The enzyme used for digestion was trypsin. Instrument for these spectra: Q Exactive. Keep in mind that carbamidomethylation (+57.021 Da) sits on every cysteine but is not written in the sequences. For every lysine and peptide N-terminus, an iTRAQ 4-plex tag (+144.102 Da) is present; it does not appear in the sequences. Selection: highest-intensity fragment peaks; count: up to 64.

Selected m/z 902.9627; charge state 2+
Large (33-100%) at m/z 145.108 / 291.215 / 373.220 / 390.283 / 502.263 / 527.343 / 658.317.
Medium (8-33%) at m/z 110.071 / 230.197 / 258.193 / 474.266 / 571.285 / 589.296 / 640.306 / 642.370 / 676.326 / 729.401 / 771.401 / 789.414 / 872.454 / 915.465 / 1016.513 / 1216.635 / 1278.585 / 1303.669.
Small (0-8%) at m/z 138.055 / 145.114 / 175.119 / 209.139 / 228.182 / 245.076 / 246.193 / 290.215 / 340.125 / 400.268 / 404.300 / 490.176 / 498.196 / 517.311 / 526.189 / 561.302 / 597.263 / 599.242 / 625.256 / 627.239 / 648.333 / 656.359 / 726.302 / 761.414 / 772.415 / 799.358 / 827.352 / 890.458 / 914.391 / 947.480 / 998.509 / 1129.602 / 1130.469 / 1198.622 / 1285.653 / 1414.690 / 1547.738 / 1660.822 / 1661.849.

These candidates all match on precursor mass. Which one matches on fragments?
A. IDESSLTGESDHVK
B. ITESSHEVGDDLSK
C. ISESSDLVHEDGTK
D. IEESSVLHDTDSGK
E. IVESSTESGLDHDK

A
The b and y ion matches total 20 for A, 3 for B, 6 for C, 5 for D and 8 for E.

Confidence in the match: very high
Marked peaks: imm(H) (110.07) | intact tag (145.11) | a1 (230.20) | int DE (245.08) | b1 (258.19) | y1 (291.22) | int SDH (340.13) | b2 (373.22) | y2 (390.28) | a3 (474.27) | b3 (502.26) | y3 (527.34) | a4 (561.30) | b4-18 (571.29) | b4 (589.30) | y4 (642.37) | a5 (648.33) | b5-18 (658.32) | b5 (676.33) | y5 (729.40) | a6 (761.41) | b6-18 (771.40) | b6 (789.41) | b7-18 (872.45) | b7 (890.46) | y7 (915.47) | b8 (947.48) | y8-18 (998.51) | y8 (1016.51) | y9 (1129.60) | y10-18 (1198.62) | y10 (1216.64) | b11 (1278.59) | y11-18 (1285.65) | y11 (1303.67) | y12-18 (1414.69) | y13 (1547.74)